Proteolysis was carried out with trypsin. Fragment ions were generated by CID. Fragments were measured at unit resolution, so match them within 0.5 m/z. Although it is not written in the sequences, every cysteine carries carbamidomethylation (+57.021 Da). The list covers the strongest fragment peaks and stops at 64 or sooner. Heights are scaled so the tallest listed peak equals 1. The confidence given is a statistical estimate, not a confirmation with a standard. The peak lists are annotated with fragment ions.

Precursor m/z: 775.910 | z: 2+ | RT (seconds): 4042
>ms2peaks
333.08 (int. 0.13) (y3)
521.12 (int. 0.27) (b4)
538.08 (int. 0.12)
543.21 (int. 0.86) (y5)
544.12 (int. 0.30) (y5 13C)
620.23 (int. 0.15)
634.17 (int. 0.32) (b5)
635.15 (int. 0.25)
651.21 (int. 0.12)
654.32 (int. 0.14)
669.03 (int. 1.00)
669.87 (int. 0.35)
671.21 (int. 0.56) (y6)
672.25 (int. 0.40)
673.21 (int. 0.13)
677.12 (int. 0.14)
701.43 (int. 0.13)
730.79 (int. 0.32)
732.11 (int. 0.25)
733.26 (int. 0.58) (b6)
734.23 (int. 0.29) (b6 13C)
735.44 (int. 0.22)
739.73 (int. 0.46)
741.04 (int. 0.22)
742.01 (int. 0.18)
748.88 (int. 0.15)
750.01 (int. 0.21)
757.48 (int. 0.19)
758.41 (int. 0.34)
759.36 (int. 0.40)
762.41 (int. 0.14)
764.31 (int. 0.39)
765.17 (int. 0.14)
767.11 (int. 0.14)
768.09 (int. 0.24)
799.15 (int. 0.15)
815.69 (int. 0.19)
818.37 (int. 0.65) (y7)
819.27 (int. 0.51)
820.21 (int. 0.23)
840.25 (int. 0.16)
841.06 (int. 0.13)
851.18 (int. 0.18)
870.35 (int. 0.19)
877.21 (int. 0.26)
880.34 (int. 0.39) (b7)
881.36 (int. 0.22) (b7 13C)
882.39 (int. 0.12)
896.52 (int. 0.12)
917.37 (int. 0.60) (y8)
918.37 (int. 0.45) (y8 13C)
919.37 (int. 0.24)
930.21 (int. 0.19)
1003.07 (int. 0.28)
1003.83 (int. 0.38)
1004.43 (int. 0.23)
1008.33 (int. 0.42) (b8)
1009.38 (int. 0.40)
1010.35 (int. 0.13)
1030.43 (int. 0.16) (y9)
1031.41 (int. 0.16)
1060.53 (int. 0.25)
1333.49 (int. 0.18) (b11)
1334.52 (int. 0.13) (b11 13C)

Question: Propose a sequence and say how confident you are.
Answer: IDEYIVFQPLDAK
Conf.: 99%
Other possibilities: none found

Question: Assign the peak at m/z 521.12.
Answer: Peak at m/z 521.12, assigned b4: the first 4 residues (IDEY), charge 1+.

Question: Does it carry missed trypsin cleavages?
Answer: Missed sites: 0.

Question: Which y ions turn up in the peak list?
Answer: y3, y5, y6, y7, y8 and y9.